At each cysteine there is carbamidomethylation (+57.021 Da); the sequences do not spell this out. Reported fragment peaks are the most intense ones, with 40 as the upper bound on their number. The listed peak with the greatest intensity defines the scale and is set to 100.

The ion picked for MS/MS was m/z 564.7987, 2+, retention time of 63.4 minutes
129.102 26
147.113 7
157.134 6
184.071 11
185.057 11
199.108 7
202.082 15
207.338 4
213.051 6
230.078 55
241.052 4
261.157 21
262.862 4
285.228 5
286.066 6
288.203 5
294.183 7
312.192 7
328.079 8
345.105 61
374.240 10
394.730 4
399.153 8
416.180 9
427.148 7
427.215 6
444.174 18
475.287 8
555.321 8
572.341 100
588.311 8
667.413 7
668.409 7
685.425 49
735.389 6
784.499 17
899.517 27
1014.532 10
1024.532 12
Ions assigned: 147.113: y1, 261.157: y2, 374.240: y3, 475.287: y4, 572.341: y5, 685.425: y6, 784.499: y7, 899.517: y8, 230.078: b2, 345.105: b3, 444.174: b4, 129.102: y1-18, 555.321: y5-17, 667.413: y6-18, 213.051: b2-17, 328.079: b3-17, 427.148: b4-17, 202.082: a2, 416.180: a4, 199.108: PT internal, 294.183: LPT-18 internal, 312.192: LPT internal
Top hit: NDDVLPTLNK (99%)
Chemical formula: C48H81N13O18; Precursor mass error: +0.5 ppm; Matched intensity: 80%; Backbone bonds with an ion: 8 of 9; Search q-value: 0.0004; Protein: FAS1 domain-containing protein (BV898_11321, A0A1W0WH06); Precursor neutral mass: 1127.583 Da; Residues whose order the peaks leave open: N1-D2

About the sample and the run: Species listed for the study: Ramazzottius varieornatus and Hypsibius exemplaris. Recorded for this sample: material: storage cells; treatment: starved 48 h. The digestion used trypsin. The instrument was Orbitrap Exploris 480, and the fragmentation method was HCD.